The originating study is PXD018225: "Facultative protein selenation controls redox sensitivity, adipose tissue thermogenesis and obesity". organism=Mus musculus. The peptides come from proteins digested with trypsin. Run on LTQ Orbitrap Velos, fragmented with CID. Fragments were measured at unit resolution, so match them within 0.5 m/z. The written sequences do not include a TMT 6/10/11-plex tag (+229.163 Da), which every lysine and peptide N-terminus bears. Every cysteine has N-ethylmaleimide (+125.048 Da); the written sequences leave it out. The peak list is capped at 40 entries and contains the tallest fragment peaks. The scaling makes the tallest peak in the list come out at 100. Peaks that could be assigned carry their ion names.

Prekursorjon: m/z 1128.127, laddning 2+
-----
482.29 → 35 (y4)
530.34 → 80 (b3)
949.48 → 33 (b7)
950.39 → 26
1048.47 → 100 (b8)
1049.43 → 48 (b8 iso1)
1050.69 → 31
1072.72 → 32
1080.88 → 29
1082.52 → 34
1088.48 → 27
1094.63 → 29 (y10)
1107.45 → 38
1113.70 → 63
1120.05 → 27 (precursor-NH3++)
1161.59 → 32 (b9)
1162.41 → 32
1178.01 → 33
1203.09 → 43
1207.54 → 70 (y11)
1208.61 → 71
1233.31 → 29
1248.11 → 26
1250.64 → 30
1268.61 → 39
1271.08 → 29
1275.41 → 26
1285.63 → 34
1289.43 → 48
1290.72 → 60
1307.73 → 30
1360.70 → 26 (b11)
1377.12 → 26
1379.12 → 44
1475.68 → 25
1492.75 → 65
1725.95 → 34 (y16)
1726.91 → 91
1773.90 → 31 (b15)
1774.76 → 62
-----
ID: ANDYANAVLQALSNVPPLR
How sure: high
Modified residues: only the fixed ones
Calculated mass: 2254.2273 Da
Source protein: Ubiquitin carboxyl-terminal hydrolase 39 (Usp39, Q3TIX9)
Organism: Mus musculus